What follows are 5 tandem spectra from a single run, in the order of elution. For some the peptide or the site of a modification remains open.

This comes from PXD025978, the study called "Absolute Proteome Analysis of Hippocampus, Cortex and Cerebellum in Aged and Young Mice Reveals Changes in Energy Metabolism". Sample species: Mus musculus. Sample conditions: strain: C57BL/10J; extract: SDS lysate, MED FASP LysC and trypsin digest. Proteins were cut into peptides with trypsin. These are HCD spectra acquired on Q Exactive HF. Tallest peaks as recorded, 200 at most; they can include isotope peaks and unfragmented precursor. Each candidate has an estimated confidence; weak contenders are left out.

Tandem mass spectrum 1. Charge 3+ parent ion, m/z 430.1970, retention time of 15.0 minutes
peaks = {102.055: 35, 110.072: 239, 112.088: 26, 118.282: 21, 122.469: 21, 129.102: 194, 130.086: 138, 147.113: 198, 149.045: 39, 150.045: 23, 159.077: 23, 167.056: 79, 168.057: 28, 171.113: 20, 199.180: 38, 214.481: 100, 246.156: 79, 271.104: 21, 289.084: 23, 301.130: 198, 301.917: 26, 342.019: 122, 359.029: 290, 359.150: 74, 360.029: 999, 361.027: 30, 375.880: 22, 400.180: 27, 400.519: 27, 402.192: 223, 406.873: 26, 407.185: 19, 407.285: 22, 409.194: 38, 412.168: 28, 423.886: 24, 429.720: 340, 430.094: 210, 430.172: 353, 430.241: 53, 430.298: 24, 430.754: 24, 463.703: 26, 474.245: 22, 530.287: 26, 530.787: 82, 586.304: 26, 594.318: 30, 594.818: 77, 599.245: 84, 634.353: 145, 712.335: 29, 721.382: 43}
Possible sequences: unidentified

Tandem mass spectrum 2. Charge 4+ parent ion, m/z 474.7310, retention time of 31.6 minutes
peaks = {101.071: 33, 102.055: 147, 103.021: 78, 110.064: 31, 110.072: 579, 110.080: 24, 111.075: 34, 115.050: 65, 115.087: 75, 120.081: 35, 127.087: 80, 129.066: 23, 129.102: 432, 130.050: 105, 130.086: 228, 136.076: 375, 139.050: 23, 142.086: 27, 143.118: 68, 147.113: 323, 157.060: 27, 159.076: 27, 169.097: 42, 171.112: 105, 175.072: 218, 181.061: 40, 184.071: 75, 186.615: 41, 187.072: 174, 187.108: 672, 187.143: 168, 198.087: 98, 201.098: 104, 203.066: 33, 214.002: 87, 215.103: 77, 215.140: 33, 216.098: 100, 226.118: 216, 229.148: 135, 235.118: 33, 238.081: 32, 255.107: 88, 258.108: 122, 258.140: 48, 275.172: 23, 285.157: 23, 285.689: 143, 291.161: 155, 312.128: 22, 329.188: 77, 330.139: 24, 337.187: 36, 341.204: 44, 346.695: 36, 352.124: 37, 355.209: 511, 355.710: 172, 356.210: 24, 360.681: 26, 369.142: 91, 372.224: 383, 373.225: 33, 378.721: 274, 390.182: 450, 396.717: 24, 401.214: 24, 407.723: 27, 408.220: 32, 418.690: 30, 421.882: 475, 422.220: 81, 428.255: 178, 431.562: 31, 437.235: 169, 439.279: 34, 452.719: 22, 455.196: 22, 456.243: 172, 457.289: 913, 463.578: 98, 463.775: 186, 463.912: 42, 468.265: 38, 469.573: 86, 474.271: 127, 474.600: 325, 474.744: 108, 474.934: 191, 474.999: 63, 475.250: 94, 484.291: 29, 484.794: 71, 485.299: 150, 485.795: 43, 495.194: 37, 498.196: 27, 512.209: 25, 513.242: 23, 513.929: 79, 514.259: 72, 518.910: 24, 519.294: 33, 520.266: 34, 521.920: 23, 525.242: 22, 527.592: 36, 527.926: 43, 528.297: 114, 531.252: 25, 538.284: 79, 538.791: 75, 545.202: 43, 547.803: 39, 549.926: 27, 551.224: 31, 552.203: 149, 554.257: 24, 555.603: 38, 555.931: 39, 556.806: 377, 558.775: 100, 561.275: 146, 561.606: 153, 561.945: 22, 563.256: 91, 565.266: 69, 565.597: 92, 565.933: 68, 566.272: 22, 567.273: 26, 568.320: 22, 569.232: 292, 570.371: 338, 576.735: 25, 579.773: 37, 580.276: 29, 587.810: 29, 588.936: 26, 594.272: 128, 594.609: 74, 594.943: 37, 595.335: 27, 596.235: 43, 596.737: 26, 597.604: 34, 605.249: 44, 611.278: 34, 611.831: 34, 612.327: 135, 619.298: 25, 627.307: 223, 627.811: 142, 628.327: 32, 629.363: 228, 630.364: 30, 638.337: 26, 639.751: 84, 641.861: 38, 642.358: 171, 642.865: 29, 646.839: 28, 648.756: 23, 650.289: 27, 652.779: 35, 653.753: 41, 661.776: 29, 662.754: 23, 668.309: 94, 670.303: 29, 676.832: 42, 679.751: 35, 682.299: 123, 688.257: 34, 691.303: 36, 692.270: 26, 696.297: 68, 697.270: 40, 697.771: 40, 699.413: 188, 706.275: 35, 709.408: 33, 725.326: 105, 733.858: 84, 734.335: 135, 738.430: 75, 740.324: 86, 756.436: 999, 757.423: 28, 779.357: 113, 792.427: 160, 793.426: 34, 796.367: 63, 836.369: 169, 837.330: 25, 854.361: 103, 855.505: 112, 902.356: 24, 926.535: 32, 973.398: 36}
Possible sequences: not identified

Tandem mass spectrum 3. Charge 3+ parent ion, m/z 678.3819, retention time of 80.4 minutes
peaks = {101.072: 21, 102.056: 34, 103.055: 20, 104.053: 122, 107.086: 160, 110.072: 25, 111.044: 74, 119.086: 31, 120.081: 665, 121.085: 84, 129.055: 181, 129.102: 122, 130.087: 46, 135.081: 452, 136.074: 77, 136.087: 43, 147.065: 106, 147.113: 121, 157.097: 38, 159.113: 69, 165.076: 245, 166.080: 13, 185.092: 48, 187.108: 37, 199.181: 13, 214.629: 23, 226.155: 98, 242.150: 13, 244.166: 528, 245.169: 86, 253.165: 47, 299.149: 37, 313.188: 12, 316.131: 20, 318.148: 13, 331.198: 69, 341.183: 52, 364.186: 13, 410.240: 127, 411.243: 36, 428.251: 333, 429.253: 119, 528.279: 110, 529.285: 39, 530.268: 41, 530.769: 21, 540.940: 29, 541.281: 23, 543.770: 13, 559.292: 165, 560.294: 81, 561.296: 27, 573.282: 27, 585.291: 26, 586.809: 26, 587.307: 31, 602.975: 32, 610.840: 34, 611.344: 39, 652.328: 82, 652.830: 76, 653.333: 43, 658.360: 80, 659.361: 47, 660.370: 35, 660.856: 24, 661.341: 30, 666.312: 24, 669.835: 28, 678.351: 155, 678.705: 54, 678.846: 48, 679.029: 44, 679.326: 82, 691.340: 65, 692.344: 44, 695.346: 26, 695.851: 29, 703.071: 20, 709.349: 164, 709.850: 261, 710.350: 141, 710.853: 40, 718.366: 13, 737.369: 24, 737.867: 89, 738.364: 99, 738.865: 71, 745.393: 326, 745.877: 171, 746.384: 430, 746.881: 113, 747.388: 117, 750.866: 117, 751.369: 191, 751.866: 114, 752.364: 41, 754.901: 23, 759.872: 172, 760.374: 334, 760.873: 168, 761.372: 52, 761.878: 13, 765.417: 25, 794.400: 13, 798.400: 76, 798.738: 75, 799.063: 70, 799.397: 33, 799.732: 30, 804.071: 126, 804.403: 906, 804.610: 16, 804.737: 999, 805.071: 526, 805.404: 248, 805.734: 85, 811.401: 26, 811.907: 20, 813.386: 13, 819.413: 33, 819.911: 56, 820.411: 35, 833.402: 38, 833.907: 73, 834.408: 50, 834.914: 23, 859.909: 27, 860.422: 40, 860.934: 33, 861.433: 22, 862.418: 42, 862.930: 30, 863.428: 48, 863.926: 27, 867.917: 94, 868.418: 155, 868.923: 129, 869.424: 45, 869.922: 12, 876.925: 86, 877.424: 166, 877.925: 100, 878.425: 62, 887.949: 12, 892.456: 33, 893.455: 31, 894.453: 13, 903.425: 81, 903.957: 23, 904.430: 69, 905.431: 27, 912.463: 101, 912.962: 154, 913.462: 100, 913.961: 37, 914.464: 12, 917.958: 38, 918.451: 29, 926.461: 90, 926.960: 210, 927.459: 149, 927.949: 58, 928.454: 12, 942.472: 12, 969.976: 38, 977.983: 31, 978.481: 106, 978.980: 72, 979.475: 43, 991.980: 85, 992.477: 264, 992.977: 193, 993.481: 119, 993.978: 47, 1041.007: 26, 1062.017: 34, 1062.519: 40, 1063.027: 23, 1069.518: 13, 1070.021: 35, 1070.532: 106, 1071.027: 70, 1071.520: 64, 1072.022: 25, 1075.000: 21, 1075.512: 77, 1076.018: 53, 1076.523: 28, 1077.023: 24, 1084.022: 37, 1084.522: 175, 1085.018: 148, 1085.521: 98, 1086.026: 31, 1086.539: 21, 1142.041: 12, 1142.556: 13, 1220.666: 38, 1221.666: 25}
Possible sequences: unassigned

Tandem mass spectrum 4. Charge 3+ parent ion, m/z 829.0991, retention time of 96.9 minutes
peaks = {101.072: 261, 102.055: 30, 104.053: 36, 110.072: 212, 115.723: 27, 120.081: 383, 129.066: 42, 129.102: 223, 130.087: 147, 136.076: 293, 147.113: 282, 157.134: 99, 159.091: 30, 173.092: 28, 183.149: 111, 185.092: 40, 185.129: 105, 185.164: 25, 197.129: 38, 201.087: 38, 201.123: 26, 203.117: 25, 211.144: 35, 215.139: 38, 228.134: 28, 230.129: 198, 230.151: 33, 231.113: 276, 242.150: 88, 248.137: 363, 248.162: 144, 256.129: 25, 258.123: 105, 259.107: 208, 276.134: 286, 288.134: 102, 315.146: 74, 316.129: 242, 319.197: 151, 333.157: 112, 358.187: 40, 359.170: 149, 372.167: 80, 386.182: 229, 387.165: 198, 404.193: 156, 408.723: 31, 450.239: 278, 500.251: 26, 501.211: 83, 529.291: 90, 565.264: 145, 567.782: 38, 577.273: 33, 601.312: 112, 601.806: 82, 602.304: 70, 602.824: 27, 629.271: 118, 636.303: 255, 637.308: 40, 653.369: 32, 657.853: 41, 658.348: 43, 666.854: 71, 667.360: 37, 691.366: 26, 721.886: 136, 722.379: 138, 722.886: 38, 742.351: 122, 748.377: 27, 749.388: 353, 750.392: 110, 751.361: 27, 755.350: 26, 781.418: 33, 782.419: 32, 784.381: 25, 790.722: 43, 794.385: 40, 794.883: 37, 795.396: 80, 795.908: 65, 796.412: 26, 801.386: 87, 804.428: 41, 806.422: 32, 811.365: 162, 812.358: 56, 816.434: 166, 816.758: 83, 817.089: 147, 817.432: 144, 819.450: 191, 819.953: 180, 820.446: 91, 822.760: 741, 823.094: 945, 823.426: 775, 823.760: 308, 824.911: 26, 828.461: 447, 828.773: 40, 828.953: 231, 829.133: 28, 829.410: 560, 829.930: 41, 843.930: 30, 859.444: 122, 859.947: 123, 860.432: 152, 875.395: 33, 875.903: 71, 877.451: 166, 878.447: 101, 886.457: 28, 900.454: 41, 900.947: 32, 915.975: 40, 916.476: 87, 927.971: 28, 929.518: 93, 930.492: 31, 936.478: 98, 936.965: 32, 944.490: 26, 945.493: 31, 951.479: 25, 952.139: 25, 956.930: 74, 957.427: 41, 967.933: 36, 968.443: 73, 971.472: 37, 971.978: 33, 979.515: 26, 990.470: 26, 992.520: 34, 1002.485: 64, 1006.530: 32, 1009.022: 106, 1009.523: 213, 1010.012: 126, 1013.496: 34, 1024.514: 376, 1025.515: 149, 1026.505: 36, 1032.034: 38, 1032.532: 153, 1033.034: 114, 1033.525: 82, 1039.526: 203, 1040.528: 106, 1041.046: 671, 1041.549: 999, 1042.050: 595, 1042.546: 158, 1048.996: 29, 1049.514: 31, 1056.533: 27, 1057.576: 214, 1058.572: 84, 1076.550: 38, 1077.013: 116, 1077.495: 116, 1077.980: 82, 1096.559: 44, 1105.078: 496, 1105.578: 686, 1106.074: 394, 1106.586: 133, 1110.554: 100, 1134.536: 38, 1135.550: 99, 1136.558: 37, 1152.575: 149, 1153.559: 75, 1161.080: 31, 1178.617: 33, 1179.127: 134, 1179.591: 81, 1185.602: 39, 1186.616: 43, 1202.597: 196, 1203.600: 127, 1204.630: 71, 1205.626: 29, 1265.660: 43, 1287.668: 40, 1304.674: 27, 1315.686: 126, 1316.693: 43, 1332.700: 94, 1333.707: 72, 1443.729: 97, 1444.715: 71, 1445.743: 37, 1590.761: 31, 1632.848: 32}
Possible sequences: {"QFGAPLARSQYLQFQLADMATK picked at isotope +1": 0.90}
Elemental formula: C112H174N30O32S
Fragment matches: a1 at 101.07, imm. M at 104.05, imm. F at 120.08, GA internal at 129.07, y1-H2O at 129.10, y1-NH3 at 130.09, imm. Y at 136.08, y1 at 147.11, LA-CO internal at 157.13, AT internal at 173.09, PL-CO internal at 183.15, LA internal at 185.13, PL internal at 211.14, y2-H2O at 230.15, LQ internal at 242.15, a2 at 248.14, y2 at 248.16, b2-H2O at 258.12, b2-NH3 at 259.11, b2 at 276.13, b3-H2O at 315.15, b3-NH3 at 316.13, y3 at 319.20, b3 at 333.16, b4-H2O at 386.18, b4-NH3 at 387.17, b4 at 404.19, y4 at 450.24, y5 at 565.26, y10-H2O²⁺ at 567.78, b11-H2O²⁺ at 601.31, b11-NH3²⁺ at 601.81, b11-NH3²⁺ iso1 at 602.30, y6 at 636.30, y6 iso1 at 637.31, b12-H2O²⁺ at 657.85, b12-NH3²⁺ at 658.35, b12²⁺ at 666.85, b12²⁺ iso1 at 667.36, b13-H2O²⁺ at 721.89, b13-NH3²⁺ at 722.38, b13-NH3²⁺ iso1 at 722.89, y7 at 749.39, y7 iso1 at 750.39, b14-NH3²⁺ at 795.91, b14-NH3²⁺ iso1 at 796.41, b14²⁺ at 804.43, prec-H2O³⁺ at 822.76, prec-H2O³⁺ iso1 at 823.09, prec-H2O³⁺ iso2 at 823.43, prec-H2O³⁺ iso3 at 823.76, y8-H2O at 859.44, y8 at 877.45, y8 iso1 at 878.45, y15²⁺ at 900.45, b16-NH3²⁺ at 916.48, y17²⁺ at 992.52, b18-H2O²⁺ at 1009.02, b18-H2O²⁺ iso1 at 1009.52, y9 at 1024.51, y9 iso1 at 1025.52, y18-H2O²⁺ at 1032.03, y18-NH3²⁺ at 1032.53, y18-NH3²⁺ iso1 at 1033.03, b10-NH3 at 1039.53, b10-NH3 iso1 at 1040.53, y18²⁺ at 1041.05, y18²⁺ iso1 at 1041.55, y18²⁺ iso2 at 1042.05, y18²⁺ iso3 at 1042.55, y20-NH3²⁺ at 1096.56, y20²⁺ at 1105.08, y20²⁺ iso1 at 1105.58, y20²⁺ iso2 at 1106.07, b20-NH3²⁺ at 1110.55, y10-NH3 at 1135.55, y10-NH3 iso1 at 1136.56, y10 at 1152.58, b21-NH3²⁺ at 1161.08, y21²⁺ at 1178.62, y21²⁺ iso1 at 1179.13, b11-NH3 at 1202.60, b11-NH3 iso1 at 1203.60, y11 at 1265.66, b12-NH3 at 1315.69, b12-NH3 iso1 at 1316.69, b12 at 1332.70, b12 iso1 at 1333.71, b13-NH3 at 1443.73

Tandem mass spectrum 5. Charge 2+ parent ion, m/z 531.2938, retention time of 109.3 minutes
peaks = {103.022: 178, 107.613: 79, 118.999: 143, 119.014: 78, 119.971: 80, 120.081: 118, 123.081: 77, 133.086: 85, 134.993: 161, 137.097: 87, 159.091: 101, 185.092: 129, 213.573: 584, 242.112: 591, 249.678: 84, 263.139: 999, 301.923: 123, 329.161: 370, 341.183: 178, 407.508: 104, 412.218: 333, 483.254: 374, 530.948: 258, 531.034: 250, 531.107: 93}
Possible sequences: unidentified